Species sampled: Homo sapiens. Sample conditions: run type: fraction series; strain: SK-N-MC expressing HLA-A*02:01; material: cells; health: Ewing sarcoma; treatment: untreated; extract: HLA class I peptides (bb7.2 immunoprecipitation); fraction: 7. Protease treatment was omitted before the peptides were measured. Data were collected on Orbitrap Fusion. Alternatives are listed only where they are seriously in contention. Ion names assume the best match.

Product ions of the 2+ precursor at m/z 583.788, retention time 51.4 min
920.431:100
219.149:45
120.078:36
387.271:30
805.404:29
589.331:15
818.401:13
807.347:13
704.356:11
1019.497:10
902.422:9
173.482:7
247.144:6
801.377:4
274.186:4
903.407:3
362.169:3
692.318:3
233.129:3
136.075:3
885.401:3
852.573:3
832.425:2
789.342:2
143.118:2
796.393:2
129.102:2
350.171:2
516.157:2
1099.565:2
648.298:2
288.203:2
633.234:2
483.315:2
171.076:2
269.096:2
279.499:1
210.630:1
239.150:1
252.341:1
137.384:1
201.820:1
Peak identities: [(288.20, "y2"), (387.27, "y3"), (589.33, "y5"), (704.36, "y6"), (805.40, "y7"), (920.43, "y8"), (1019.50, "y9"), (247.14, "b2"), (362.17, "b3"), (902.42, "y8-H2O"), (903.41, "y8-NH3"), (219.15, "a2")]
Putative IDs:
  FVDTDSDVRL: 99%
Chemical formula: C50H79N13O19
Intensity explained: 68%
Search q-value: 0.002
Source protein: Uridine-cytidine kinase 1 (UCK1, Q9HA47)
Precursor neutral mass: 1165.561 Da
Residues the ladder does not order: S6-D7, R9-L10